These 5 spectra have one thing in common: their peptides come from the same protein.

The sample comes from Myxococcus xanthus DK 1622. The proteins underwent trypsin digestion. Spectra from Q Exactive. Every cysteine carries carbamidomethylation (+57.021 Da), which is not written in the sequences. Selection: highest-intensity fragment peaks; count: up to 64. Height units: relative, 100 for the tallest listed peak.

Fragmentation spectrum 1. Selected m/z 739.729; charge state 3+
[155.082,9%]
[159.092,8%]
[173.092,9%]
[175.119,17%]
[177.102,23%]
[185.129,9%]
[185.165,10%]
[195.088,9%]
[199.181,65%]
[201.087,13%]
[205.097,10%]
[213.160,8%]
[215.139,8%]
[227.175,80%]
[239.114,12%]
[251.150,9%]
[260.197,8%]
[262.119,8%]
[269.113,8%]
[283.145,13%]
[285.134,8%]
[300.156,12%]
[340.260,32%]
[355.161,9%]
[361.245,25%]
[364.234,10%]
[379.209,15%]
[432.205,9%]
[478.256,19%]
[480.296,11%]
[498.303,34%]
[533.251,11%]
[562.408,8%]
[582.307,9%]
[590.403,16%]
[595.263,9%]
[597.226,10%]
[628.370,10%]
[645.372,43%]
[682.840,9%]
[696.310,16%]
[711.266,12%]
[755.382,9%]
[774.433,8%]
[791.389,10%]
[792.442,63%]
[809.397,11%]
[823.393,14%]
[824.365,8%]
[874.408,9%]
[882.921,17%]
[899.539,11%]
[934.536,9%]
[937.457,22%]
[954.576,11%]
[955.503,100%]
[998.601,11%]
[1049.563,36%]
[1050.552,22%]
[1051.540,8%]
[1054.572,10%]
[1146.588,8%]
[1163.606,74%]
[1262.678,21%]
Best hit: LLLIHGTADDNVYFFHTLK [firm, 99%]
Peak annotations:
* 955.503 = y7+
* 227.175 = b2+
* 1163.606 = b11+
* 199.181 = a2+
* 792.442 = y6+
* 645.372 = y5+
* 1049.563 = b10+
* 498.303 = y4+
* 340.260 = b3+
* 361.245 = y3+
* 1262.678 = b12+
* 478.256 = y7++
* 882.921 = y15++
* 590.403 = b5+
* 239.114 = internal HT
* 480.296 = y4-H2O+
* 533.251 = internal FFHT
* 1054.572 = y8+
* 364.234 = internal LIH
* 934.536 = b9+
* 595.263 = internal YFFH
* 874.408 = y15-NH3++
* 195.088 = internal HG
* 155.082 = internal TA-H2O
* 432.205 = internal FFH
* 251.150 = internal IH
* 582.307 = b11++
* 173.092 = internal TA
* 260.197 = y2+
* 1146.588 = b11-NH3+
* 774.433 = y6-H2O+
* 285.134 = internal FH
* 562.408 = a5+
* 215.139 = internal TL

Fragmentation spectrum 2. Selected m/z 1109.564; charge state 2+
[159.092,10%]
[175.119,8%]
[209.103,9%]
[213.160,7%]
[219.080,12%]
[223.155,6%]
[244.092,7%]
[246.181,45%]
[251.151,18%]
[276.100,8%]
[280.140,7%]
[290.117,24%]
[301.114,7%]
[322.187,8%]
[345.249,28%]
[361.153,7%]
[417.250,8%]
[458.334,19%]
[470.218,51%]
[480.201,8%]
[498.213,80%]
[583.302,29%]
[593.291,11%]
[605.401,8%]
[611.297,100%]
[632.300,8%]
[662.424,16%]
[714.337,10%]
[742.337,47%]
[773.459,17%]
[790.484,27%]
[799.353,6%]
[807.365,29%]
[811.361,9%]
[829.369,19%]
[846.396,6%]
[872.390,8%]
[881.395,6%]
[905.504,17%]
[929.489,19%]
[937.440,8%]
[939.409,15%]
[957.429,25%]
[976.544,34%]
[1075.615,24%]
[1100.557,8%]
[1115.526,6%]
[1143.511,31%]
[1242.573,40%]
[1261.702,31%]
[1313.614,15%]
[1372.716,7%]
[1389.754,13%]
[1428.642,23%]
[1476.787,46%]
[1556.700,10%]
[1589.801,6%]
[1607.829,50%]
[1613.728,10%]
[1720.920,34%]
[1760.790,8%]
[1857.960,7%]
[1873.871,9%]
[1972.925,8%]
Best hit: SMAAHLMSQWVADQGFLVVK [firm, 99%]
Peak annotations:
* 611.297 = b6+
* 498.213 = b5+
* 470.218 = a5+
* 1607.829 = y14+
* 742.337 = b7+
* 1476.787 = y13+
* 246.181 = y2+
* 1242.573 = b11+
* 976.544 = y9+
* 1720.920 = y15+
* 1143.511 = b10+
* 1261.702 = y11+
* 583.302 = a6+
* 807.365 = b15++
* 345.249 = y3+
* 790.484 = y7+
* 957.429 = b9+
* 290.117 = b3+
* 1075.615 = y10+
* 1428.642 = b13+
* 458.334 = y4+
* 829.369 = b8+
* 929.489 = y16++
* 251.151 = internal HL
* 905.504 = y8+
* 773.459 = y7-NH3+
* 662.424 = y6+
* 1313.614 = b12+
* 1389.754 = y12+
* 219.080 = b2+
* 593.291 = b6-H2O+
* 1556.700 = b14+
* 159.092 = imm(W)
* 1613.728 = b15+
* 811.361 = b8-H2O+
* 209.103 = internal AH
* 1873.871 = b17+
* 1760.790 = b16+
* 480.201 = b5-H2O+
* 322.187 = internal AHL
* 605.401 = y5+
* 937.440 = b17++
* 1100.557 = prec-H2O++
* 872.390 = b16-NH3++
* 417.250 = internal GFLV
* 1857.960 = y16+
* 213.160 = internal LV
* 301.114 = internal DQG
* 280.140 = internal AAH
* 361.153 = b4+
* 244.092 = internal DQ
* 1372.716 = y12-NH3+
* 223.155 = internal HL-CO

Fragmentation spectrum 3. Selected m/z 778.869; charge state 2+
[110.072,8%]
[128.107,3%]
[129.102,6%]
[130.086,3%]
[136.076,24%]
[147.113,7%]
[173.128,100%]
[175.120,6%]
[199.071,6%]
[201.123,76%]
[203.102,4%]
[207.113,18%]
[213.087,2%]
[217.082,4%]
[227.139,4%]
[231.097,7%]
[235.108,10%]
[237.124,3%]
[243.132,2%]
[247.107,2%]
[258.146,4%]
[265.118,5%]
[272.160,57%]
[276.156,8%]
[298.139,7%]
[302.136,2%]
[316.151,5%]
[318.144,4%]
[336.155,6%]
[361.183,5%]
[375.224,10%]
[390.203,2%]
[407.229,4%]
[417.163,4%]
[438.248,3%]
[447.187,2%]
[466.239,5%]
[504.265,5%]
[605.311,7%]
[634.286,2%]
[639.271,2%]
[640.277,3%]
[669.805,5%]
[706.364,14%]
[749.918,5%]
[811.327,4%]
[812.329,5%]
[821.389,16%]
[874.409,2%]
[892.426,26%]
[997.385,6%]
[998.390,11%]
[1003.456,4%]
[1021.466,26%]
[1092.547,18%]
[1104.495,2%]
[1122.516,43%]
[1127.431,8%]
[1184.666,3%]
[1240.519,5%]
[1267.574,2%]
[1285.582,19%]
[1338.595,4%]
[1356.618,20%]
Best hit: SIAYTEADTTEVEK [firm, 99%]
Peak annotations:
* 173.128 = a2+
* 201.123 = b2+
* 272.160 = b3+
* 1122.516 = y10+
* 1021.466 = y9+
* 892.426 = y8+
* 136.076 = imm(Y)
* 1356.618 = y12+
* 1285.582 = y11+
* 207.113 = internal AY-CO
* 821.389 = y7+
* 706.364 = y6+
* 235.108 = internal AY
* 375.224 = y3+
* 276.156 = y2+
* 605.311 = y5+
* 231.097 = internal TE
* 147.113 = y1+
* 199.071 = internal DT-H2O
* 129.102 = y1-H2O+
* 336.155 = internal AYT
* 504.265 = y4+
* 265.118 = internal YT
* 669.805 = y12-H2O++
* 318.144 = internal AYT-H2O
* 217.082 = internal DT
* 1338.595 = y12-H2O+
* 258.146 = y2-H2O+
* 203.102 = internal TT
* 1003.456 = y9-H2O+
* 417.163 = internal TEAD
* 237.124 = internal YT-CO
* 130.086 = y1-NH3+
* 634.286 = y11-H2O++
* 247.107 = internal YT-H2O
* 1267.574 = y11-H2O+
* 302.136 = internal TEA
* 874.409 = y8-H2O+
* 213.087 = internal TE-H2O
* 1104.495 = y10-H2O+

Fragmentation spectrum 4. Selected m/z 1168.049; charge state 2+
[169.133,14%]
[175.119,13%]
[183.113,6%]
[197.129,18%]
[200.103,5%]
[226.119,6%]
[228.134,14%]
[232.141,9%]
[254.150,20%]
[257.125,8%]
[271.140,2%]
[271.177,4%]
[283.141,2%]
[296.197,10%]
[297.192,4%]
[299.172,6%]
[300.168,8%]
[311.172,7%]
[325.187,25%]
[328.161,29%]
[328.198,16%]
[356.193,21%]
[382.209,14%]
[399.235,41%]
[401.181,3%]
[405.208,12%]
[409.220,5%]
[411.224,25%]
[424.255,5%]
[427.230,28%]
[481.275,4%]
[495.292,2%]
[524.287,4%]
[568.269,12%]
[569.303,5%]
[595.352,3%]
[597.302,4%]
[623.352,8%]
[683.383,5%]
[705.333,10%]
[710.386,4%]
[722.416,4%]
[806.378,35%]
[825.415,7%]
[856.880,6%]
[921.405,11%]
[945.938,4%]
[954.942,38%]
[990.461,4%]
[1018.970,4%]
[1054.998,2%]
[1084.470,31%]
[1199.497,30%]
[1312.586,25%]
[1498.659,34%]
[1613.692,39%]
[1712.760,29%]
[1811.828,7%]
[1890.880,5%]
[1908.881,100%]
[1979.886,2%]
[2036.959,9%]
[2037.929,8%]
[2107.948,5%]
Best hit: AGVAGAPVVDWLDYDTHYTER [firm, 99%]
Peak annotations:
* 1908.881 = y15+
* 399.235 = a6+
* 1613.692 = y12+
* 954.942 = y15++
* 806.378 = y6+
* 1498.659 = y11+
* 1084.470 = y8+
* 1199.497 = y9+
* 1712.760 = y13+
* 427.230 = b6+
* 325.187 = internal GAPV
* 1312.586 = y10+
* 411.224 = internal PVVD
* 356.193 = b5+
* 197.129 = internal PV
* 328.198 = a5+
* 169.133 = internal PV-CO
* 228.134 = b3+
* 175.119 = y1+
* 405.208 = y3+
* 568.269 = y4+
* 921.405 = y7+
* 296.197 = internal PVV
* 705.333 = y5+
* 623.352 = b8+
* 1811.828 = y14+
* 856.880 = y13++
* 226.119 = internal GAP
* 299.172 = b4+
* 200.103 = internal AGA
* 409.220 = b6-H2O+
* 1890.880 = y15-H2O+
* 990.461 = y16++
* 945.938 = y15-H2O++
* 524.287 = b7+
* 271.177 = a4+
* 722.416 = b9+
* 597.302 = internal PVVDW
* 1018.970 = y17++
* 710.386 = internal PVVDWL
* 401.181 = internal VDW
* 595.352 = a8+

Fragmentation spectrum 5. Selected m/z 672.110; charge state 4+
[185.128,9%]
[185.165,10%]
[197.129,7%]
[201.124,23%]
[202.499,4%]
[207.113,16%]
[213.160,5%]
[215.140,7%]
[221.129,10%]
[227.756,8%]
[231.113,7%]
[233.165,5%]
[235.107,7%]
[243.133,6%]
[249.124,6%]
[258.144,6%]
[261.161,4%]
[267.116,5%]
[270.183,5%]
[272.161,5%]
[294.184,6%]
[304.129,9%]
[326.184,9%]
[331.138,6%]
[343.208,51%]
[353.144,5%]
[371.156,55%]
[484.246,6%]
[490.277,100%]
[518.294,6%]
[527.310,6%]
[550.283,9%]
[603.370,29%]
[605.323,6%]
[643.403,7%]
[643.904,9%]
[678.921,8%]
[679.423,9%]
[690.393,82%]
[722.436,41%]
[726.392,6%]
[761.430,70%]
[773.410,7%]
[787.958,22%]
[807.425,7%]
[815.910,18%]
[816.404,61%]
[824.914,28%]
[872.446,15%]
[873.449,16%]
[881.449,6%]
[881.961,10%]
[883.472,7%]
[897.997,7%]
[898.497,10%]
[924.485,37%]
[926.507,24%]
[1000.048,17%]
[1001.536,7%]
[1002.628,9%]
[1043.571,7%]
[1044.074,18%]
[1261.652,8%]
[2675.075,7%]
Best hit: VGISGWSFGGYMSALAVLKRPDVFK [firm, 98%]
Peak annotations:
* 761.430 = y6+
* 816.404 = b8-H2O+
* 722.436 = y13++
* 926.507 = y17++
* 787.958 = y14++
* 1000.048 = y18++
* 898.497 = y16++ isotope
* 679.423 = y12++ isotope
* 643.904 = y11++ isotope
* 1002.628 = y8+
* 1261.652 = b24-NH3++
* 678.921 = y12++
* 197.129 = y3++
* 897.997 = y16++
* 643.403 = y11++
* 1043.571 = y19++
* 294.184 = y2+
* 605.323 = y5+
* 258.144 = internal GIS
* 331.138 = internal SGW
* 270.183 = b3+
* 272.161 = internal SAL

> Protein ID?
Peptidase, S9B (Dipeptidyl peptidase IV) subfamily (MXAN_6038, Q1CZK0).

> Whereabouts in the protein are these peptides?
SIAYTEADTTEVEK (229-242), SMAAHLMSQWVADQGFLVVK (529-548), VGISGWSFGGYMSALAVLKRPDVFK (596-620), AGVAGAPVVDWLDYDTHYTER (621-641), LLLIHGTADDNVYFFHTLK (671-689).

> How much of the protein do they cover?
The covered part amounts to 99 of 734 residues (13%).